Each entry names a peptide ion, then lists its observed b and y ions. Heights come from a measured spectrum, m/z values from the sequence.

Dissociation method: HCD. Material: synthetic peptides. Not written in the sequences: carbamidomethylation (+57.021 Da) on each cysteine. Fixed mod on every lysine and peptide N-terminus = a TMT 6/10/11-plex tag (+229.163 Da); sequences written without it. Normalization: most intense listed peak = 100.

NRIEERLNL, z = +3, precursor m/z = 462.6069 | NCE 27
250.66 [100] "b2++"
371.72 [100] "b4++"
436.25 [50] "b5++"

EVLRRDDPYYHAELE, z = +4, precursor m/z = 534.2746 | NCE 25
148.06 [5] "y1"
261.14 [5] "y2"
333.54 [1] "b6+++"
371.88 [100] "b7+++"
557.31 [4] "b7++"
558.62 [4] "b11+++"
582.30 [3] "b12+++"
625.32 [20] "b13+++"
663.01 [5] "b14+++"
1021.46 [9] "y8"

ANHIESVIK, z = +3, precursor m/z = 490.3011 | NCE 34
245.18 [1] "y2++"
276.66 [82] "b3++"
301.21 [2] "b1"
333.20 [28] "b4++"
376.28 [48] "y1"
397.72 [50] "b5++"
415.25 [28] "b2"
441.24 [32] "b6++"
489.36 [67] "y2"
490.77 [8] "b7++"
552.31 [100] "b3"
588.43 [14] "y3"
665.39 [4] "b4"
675.46 [42] "y4"
794.44 [1] "b5"
804.50 [36] "y5"
917.59 [2] "y6"

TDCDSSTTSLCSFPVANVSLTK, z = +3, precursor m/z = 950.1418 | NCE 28
376.28 [20] "y1"
477.32 [34] "y2"
579.36 [29] "y9++"
590.41 [14] "y3"
652.89 [12] "y10++"
677.44 [75] "y4"
721.30 [9] "b4"
776.51 [14] "y5"
808.33 [4] "b5"
890.55 [28] "y6"
895.37 [10] "b6"
961.59 [24] "y7"
996.41 [10] "b7"
1060.66 [7] "y8"
1097.46 [15] "b8"
1157.71 [100] "y9"
1184.49 [14] "b9"
1297.58 [22] "b10"
1304.78 [7] "y10"
1391.81 [6] "y11"
1457.61 [6] "b11"
1544.64 [6] "b12"
1551.84 [4] "y12"
1691.71 [13] "b13"